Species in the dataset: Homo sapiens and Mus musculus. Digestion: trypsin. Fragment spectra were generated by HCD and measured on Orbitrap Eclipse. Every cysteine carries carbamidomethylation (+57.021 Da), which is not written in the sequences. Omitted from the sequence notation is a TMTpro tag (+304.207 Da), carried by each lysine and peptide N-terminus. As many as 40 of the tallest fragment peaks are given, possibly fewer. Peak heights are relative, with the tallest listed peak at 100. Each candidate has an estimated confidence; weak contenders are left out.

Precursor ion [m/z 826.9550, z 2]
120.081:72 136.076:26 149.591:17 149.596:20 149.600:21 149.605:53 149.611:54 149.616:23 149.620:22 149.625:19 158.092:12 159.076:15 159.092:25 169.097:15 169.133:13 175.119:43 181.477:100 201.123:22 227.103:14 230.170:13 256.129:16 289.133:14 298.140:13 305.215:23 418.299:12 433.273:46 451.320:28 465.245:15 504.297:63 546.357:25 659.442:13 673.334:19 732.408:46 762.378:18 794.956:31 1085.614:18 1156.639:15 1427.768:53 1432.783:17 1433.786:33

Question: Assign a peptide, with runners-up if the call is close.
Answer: QLLM[Oxidation]DLDVVMR (prob. 99%)

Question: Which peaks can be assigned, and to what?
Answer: 158.09: y1-17, 175.12: y1, 289.13: y2-17, 305.22: tag ion, 433.27: b1, 504.30: y4, 546.36: b2, 659.44: b3, 732.41: y6, 794.96: parent-64(2+), 1085.61: b7-64, 1156.64: y10-64

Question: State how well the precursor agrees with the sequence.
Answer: By calculation the m/z is 826.9554, which means an error of -0.4 ppm.

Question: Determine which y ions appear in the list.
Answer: y1, y4 and y6.